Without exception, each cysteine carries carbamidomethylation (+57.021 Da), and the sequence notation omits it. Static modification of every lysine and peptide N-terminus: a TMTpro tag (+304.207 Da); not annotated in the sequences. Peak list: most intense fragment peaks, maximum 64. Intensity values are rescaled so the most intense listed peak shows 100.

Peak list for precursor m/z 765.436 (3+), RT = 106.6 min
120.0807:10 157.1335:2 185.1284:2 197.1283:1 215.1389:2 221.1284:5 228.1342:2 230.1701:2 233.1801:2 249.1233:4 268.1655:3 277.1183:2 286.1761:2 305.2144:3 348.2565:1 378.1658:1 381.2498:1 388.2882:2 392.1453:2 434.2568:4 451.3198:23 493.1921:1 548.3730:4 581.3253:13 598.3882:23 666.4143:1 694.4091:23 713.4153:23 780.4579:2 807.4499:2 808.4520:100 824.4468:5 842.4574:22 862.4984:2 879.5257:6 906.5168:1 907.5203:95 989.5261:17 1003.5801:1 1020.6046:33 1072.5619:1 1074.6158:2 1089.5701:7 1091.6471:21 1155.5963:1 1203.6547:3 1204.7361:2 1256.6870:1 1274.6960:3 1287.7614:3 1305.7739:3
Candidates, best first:
1) EFLNVLALTFEDFK: secure, 99%
Modifications: only the fixed ones
Calculated mass: 2293.2855 Da
Matched intensity: 95%
Bond coverage: 13 of 13
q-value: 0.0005
Fragment matches:
y1 +K	451.3198
y2 +F	598.3882
y3 +D	713.4153
y4 +E	842.4574
y5 +F	989.5261
y7 +LT	1203.6547
y8 +A	1274.6960
b1 +E	434.2568
b2 +F	581.3253
b3 +L	694.4091
b4 +N	808.4520
b5 +V	907.5203
b6 +L	1020.6046
b7 +A	1091.6471
b8 +L	1204.7361
b9 +T	1305.7739
y4-H2O	824.4468
y6-H2O	1072.5619
y8-H2O	1256.6870
b6-NH3	1003.5801
b7-NH3	1074.6158
b9-H2O	1287.7614
a3	666.4143
a4	780.4579
a5	879.5257
internal LA-CO	157.1335
internal LA	185.1284
internal LT-H2O	197.1283
internal LT	215.1389
internal TF-CO	221.1284
internal LN	228.1342
internal TF	249.1233
internal ALT-H2O	268.1655
internal FE	277.1183
internal ALT	286.1761
internal TFE	378.1658
internal FED	392.1453
internal TFED	493.1921
imm(F)	120.0807
cleaved tag	305.2144

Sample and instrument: The sample originates from Rattus norvegicus. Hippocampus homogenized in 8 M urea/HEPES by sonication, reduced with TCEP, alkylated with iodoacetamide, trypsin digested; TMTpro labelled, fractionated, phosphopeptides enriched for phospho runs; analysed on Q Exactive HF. Recorded for this sample: material: hippocampus; time: aged (70 weeks old at start); tmt mix: ethanol gavage and water gavage rats; fraction: 5. The protease used was trypsin. The experiment used Q Exactive HF as its mass spectrometer.